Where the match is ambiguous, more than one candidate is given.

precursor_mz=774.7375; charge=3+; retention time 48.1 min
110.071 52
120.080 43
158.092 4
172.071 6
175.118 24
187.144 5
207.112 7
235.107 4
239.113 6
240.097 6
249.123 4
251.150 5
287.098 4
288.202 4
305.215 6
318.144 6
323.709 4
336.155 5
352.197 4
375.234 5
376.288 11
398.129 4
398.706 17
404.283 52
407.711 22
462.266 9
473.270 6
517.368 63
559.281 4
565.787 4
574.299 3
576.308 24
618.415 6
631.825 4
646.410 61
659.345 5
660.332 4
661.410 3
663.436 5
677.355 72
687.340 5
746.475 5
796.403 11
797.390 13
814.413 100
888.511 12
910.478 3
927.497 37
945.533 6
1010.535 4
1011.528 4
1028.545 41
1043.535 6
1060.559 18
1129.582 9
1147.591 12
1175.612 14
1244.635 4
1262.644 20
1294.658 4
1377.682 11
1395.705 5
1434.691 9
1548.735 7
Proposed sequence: (tmtpro)-VIEQNGDSFTIHTNSSLR
Reliability: firm
Modified residues: a TMTpro tag on the N-terminus
Formula: C93[13C]7H161N27[15N]2O34
Mass error: -1.3 ppm
Explained intensity: 95%
Bond coverage: 17 of 17
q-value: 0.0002
From protein: Retinoid-binding protein 7 (RBP7, Q96R05)
Taxon: Homo sapiens
Observed mass: 2321.191 Da
Residues the ladder does not order: none
Annotation: 175.118 [y(1)+]; 288.202 [y(2)+]; 375.234 [y(3)+]; 462.266 [y(4)+]; 576.308 [y(5)+]; 677.355 [y(6)+]; 814.413 [y(7)+]; 407.711 [y(7)++]; 927.497 [y(8)+]; 1028.545 [y(9)+]; 1175.612 [y(10)+]; 1262.644 [y(11)+]; 631.825 [y(11)++]; 1377.682 [y(12)+]; 1434.691 [y(13)+]; 1548.735 [y(14)+]; 404.283 [b(1)+]; 517.368 [b(2)+]; 646.410 [b(3)+]; 888.511 [b(5)+]; 945.533 [b(6)+]; 1060.559 [b(7)+]; 1147.591 [b(8)+]; 1294.658 [b(9)+]; 1395.705 [b(10)+]; 158.092 [y(1)-NH3+]; 559.281 [y(5)-NH3+]; 659.345 [y(6)-H2O+]; 660.332 [y(6)-NH3+]; 796.403 [y(7)-H2O+]; 797.390 [y(7)-NH3+]; 398.706 [y(7)-H2O++]; 910.478 [y(8)-NH3+]; 1010.535 [y(9)-H2O+]; 1011.528 [y(9)-NH3+]; 1244.635 [y(11)-H2O+]; 1043.535 [b(7)-NH3+]; 1129.582 [b(8)-H2O+]; 376.288 [a(1)+]; 618.415 [a(3)+]; 172.071 [internal NG]; 207.112 [internal SF-CO]; 235.107 [internal SF]; 239.113 [internal HT]; 249.123 [internal FT]; 251.150 [internal IH]; 287.098 [internal NGD]; 318.144 [internal SFT-H2O]; 336.155 [internal SFT]; 352.197 [internal TIH]; 110.071 [immonium H]; 120.080 [immonium F]; 305.215 [intact tag]

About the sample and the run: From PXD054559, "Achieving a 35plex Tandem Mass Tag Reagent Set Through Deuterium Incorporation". The origin of the sample is Homo sapiens. Sample conditions: material: cells. The digestion used trypsin. Peptide fragmentation: HCD.